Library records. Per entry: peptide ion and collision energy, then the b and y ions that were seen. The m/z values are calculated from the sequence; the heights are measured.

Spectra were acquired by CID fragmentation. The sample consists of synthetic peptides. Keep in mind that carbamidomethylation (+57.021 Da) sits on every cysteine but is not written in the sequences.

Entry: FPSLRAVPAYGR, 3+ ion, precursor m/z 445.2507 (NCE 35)
175.119 2 y1
198.106 1 y3++
232.140 1 y2
245.128 15 b2
282.150 63 y5++
301.176 3 b5++
332.160 2 b3
336.695 4 b6++
367.203 2 y7++
386.229 91 b7++
395.204 12 y3
434.756 4 b8++
466.241 9 y4
470.274 4 b9++
501.796 4 y9++
545.312 90 y10++
551.806 2 b10++
563.294 100 y5
580.317 1 b11++
593.838 74 y11++
601.346 2 b5
662.362 13 y6
672.383 2 b6
733.399 1 y7
771.451 22 b7
889.500 1 y8
939.541 1 b9

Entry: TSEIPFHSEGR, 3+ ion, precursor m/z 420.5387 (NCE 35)
175.119 1 y1
181.095 1 y3++
189.087 26 b2
224.611 1 y4++
232.140 5 y2
293.141 10 y5++
318.130 7 b3
361.183 2 y3
366.675 3 y6++
406.701 9 b7++
415.201 9 y7++
431.214 4 b4
448.215 9 y4
450.217 1 b8++
471.743 53 y8++
528.266 5 b5
536.265 100 y9++
543.249 1 b10++
579.781 25 y10++
585.274 23 y5
675.335 1 b6
732.342 2 y6
812.394 1 b7
829.395 6 y7
899.426 1 b8

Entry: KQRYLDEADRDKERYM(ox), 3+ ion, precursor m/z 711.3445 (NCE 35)
207.135 1 b3++
243.112 1 y3++
257.161 1 b2
329.117 2 y2
345.208 1 b5++
402.722 1 b6++
413.262 4 b3
429.195 1 y6++
467.243 6 b7++
485.218 7 y3
502.762 1 b8++
507.245 30 y7++
560.275 3 b9++
564.759 1 y8++
576.325 3 b4
600.277 23 y9++
614.260 5 y4
638.326 13 b10++
664.799 69 y10++
695.839 44 b11++
722.312 2 y11++
742.355 16 y5
759.887 6 b12++
778.854 2 y12++
804.436 100 b6
824.408 11 b13++
857.382 7 y6
860.386 7 y13++
902.458 1 b14++
933.479 21 b7
938.436 3 y14++
983.990 6 b15++
1002.466 2 y15++
1004.516 2 b8
1013.483 1 y7
1119.543 20 b9
1128.510 1 y8
1199.547 1 y9
1275.644 1 b10
1647.808 1 b13

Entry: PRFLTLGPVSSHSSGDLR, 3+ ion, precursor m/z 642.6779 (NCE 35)
201.118 1 b3++
202.119 1 y3++
254.161 2 b2
274.145 1 y5++
288.203 21 y2
308.184 2 b5++
386.191 6 y7++
393.237 2 b7++
401.230 3 b3
403.230 3 y3
429.707 4 y8++
460.251 5 y4
473.223 5 y9++
491.298 8 b9++
514.314 15 b4
547.283 7 y5
571.283 17 y11++
578.330 20 b11++
599.794 19 y12++
615.361 33 b5
634.315 100 y6
656.336 6 y13++
690.375 13 b13++
728.445 12 b6
771.374 19 y7
785.467 7 b7
819.915 83 b16++
858.406 12 y8
876.457 8 b17++
882.520 3 b8
914.987 24 y17++
945.438 3 y9
981.588 4 b9
1044.507 2 y10
1068.620 1 b10
1141.560 1 y11
1155.652 7 b11
1198.581 1 y12
1292.711 1 b12